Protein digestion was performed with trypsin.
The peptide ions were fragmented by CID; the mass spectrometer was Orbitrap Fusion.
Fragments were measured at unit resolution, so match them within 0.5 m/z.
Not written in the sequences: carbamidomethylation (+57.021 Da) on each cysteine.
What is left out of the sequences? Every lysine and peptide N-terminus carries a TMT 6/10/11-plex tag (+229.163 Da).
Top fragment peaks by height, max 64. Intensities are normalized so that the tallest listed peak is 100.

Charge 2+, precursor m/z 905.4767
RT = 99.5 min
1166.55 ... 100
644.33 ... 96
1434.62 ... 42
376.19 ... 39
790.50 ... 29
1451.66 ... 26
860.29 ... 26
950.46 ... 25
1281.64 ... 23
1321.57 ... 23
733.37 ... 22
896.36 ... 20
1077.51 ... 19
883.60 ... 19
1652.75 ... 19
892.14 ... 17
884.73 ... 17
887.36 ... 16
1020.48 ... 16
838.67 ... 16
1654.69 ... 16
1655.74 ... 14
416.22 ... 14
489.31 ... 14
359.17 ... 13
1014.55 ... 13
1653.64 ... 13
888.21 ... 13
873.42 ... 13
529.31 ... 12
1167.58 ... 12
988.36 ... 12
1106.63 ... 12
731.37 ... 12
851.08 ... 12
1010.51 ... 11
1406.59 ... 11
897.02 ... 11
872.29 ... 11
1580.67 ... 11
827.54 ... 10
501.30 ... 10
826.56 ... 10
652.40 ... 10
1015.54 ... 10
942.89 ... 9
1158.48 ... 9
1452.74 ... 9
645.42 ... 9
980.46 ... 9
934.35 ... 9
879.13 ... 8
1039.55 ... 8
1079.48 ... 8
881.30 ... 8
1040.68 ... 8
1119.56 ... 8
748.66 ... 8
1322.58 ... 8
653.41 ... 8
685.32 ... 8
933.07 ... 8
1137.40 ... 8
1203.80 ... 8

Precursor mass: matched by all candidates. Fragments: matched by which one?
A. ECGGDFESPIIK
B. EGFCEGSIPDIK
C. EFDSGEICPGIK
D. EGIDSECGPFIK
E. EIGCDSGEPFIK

EGIDSECGPFIK, choice D. Matched ions (b and y): 7 for A, 7 for B, 8 for C, 19 for D and 10 for E.

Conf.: 99%
Fragment assignments: 376.19 (y(1)), 489.31 (y(2)), 733.37 (y(4)), 790.50 (y(5)), 950.46 (y(6)), 1079.48 (y(7)), 1166.55 (y(8)), 1281.64 (y(9)), 1451.66 (y(11)), 359.17 (b(1)), 416.22 (b(2)), 529.31 (b(3)), 644.33 (b(4)), 731.37 (b(5)), 860.29 (b(6)), 1020.48 (b(7)), 1077.51 (b(8)), 1321.57 (b(10)), 1434.62 (b(11)), 501.30 (a(3)), 896.36 (parent-H2O++), 645.42 (b(4) M+1), 1167.58 (y(8) M+1), 1322.58 (b(10) M+1), 1452.74 (y(11) M+1)